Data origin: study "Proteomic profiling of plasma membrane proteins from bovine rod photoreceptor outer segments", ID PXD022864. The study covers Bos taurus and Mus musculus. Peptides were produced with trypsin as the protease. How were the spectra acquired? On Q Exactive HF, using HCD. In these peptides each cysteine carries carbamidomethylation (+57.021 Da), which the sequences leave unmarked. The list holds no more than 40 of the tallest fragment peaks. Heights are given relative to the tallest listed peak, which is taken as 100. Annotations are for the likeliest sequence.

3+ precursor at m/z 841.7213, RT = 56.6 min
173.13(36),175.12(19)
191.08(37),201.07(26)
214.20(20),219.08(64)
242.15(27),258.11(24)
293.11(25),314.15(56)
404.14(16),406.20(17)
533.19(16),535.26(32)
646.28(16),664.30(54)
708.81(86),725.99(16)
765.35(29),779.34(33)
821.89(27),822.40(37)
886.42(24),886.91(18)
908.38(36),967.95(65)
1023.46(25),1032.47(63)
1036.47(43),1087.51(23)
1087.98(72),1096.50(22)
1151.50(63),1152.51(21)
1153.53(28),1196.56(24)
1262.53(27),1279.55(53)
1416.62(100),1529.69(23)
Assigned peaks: 175.12 y1 +R | 535.26 y4 +SCL | 664.30 y5 +E | 779.34 y6 +D | 908.38 y7 +E | 1036.47 y8 +K | 1151.50 y9 +D | 1279.55 y10 +Q | 1416.62 y11 +H | 708.81 y11^2+ | 1529.69 y12 +I | 765.35 y12^2+ | 821.89 y13^2+ +L | 886.42 y14^2+ +E | 967.95 y15^2+ +Y | 1032.47 y16^2+ +E | 1096.50 y17^2+ +Q | 1196.56 y19^2+ +SI | 219.08 b2 +MS | 1262.53 y10-NH3 | 1023.46 y16-H2O^2+ | 1087.98 y17-NH3^2+ | 201.07 b2-H2O | 314.15 b3-H2O | 191.08 a2 | 242.15 internal IQ | 258.11 internal QE | 293.11 internal EY | 406.20 internal YEL | 822.40 y13^2+ 13C
Proposed sequence: MSIQEYELIHQDKEDESCLR (0.99)
Modified residues: only the fixed ones
Calculated monoisotopic mass: 2522.1417 Da
Share of listed intensity explained: 86%
Bond coverage: 17 of 19
Protein match: Phosducin (Pdc, Q9QW08)
Observed mass: 2522.142 Da